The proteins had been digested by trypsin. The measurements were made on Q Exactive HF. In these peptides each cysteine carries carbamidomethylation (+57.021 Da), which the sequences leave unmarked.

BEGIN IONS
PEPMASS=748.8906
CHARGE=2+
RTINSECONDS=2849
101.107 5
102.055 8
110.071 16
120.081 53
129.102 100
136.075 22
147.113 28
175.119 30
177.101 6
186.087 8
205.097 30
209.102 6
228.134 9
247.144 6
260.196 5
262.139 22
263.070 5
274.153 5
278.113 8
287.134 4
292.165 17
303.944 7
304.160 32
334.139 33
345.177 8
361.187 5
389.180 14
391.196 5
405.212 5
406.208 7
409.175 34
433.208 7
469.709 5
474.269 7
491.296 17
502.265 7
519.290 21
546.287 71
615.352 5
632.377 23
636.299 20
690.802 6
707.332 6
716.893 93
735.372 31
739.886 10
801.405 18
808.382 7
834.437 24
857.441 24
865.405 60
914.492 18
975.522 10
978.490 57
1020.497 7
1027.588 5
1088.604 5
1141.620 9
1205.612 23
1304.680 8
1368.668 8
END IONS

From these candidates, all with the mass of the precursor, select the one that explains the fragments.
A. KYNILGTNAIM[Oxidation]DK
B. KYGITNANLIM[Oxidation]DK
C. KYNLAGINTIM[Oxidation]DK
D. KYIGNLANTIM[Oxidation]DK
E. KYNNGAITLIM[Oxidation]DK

Choice A, KYNILGTNAIM[Oxidation]DK.

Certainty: confident
Peak identities: 101.11 a1; 129.10 y1-H2O; 136.08 imm Y; 147.11 y1; 186.09 internal-NA; 228.13 internal-NI; 262.14 y2; 263.07 internal-M[Oxidation]D; 274.15 b2-H2O; 278.11 internal-YN; 287.13 internal-TNA; 292.17 b2; 345.18 y3-CH4SO; 389.18 b3-NH3; 391.20 internal-YNI; 406.21 b3; 409.18 y3; 433.21 y8 2+; 491.30 a4; 502.27 b4-NH3; 519.29 b4; 546.29 y10 2+; 615.35 b5-NH3; 632.38 b5; 707.33 y6; 716.89 precursor-CH4SO 2+; 739.89 precursor-H2O 2+; 801.41 y8-CH4SO; 808.38 y7; 865.41 y8; 914.49 y9-CH4SO; 975.52 b9; 978.49 y9; 1088.60 b10; 1141.62 y11-CH4SO; 1205.61 y11; 1304.68 y12-CH4SO; 1368.67 y12